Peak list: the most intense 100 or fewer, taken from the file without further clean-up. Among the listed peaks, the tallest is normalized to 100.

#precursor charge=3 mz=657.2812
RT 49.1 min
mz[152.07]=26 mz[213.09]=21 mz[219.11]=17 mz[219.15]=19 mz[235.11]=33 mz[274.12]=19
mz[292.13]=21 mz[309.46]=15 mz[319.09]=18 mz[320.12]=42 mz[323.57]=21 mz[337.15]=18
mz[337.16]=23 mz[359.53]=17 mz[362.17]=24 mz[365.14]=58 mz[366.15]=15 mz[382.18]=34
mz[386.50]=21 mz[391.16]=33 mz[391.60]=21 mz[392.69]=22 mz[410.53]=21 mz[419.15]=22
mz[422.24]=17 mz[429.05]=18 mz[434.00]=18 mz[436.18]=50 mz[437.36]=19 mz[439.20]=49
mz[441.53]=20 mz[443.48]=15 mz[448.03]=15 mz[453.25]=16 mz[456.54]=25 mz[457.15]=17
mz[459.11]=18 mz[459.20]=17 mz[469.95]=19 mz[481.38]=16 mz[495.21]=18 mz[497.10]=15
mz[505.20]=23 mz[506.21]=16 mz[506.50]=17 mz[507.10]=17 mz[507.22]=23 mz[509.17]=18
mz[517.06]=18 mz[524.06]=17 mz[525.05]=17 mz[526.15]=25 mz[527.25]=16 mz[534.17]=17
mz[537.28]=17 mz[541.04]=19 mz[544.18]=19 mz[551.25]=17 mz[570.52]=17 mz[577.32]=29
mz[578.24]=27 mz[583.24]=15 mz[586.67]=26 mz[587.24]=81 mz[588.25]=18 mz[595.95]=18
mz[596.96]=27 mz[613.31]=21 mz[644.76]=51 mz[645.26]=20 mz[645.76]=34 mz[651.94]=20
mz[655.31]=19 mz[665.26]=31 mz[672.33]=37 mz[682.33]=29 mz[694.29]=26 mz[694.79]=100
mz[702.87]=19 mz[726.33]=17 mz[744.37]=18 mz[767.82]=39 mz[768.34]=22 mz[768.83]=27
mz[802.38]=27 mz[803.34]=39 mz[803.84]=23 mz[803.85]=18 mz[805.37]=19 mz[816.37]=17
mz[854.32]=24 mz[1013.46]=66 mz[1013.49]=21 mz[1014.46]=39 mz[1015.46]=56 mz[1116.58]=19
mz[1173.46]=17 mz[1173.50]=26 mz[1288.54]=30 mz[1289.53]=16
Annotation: 587.24 y9(2+); 1013.46 y8; 365.14 b3; 644.76 y10(2+); 436.18 b4; 439.20 GYAF internal; 767.82 y12(2+); 803.34 y13(2+); 1014.46 y8 M+1; 672.33 y5; 682.33 b6; 578.24 y9-H2O(2+); 694.29 y11(2+); 362.17 FVD internal; 803.84 y13(2+) M+1; 507.22 y8(2+); 292.13 GYA internal; 655.31 y5-NH3; 337.15 a3; 803.85 y13(2+) M+1; 1173.46 y9; 366.15 b3 M+1
Best hit: [Carbamidomethyl]-SGYAFVDC[Carbamidomethyl]PDEHWAMK
Conf.: weak
Runners-up: none in contention
Neutral mass: 1968.822 Da

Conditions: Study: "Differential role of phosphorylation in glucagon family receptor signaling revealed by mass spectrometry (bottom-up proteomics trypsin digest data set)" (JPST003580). Source organism: Homo sapiens. Experimental condition: strain: FreeStyle 293-F; material: cells; treatment: biotinylated GCGR agonist; dose: 1 µM; time: 10 min. Digestion was done with trypsin.